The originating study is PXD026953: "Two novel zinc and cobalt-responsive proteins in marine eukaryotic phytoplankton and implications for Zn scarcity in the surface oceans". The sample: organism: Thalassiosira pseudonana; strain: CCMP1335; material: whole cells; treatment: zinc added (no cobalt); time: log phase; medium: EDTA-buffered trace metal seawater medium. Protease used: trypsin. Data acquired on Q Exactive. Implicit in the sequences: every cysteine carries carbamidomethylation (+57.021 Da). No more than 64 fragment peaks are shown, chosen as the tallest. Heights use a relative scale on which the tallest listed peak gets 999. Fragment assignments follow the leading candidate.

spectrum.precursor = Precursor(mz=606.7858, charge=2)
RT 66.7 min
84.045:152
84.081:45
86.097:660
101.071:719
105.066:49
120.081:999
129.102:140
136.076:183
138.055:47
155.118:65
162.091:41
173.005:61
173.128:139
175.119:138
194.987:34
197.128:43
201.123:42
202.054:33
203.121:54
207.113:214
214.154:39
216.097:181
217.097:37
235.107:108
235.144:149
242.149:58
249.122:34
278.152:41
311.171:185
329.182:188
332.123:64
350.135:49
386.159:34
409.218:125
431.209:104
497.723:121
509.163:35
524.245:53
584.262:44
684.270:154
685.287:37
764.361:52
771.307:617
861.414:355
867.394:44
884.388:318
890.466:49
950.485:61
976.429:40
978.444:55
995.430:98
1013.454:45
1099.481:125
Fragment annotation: y(1) at 175.119, y(3) at 409.218, y(4) at 524.245, y(5) at 684.270, y(6) at 771.307, y(6)^2 at 386.159, y(7) at 884.388, y(9) at 1099.481, b(2) at 201.123, b(3) at 329.182, y(8)-NH3 at 995.430, y(8)-H2O^2 at 497.723, b(3)-H2O at 311.171, a(2) at 173.128, int AY-CO at 207.113, int QI-CO at 214.154, int SQ at 216.097, int AY at 235.107, int QI at 242.149, int DAY at 350.135, imm. Q-NH3 at 84.045, imm. L/I at 86.097, imm. Q at 101.071, imm. Y at 136.076
Top candidate: LSQISCDAYR (confident)
PTMs: only the fixed ones
Calculated monoisotopic mass: 1211.5605 Da
Bonds covered: 8 of 9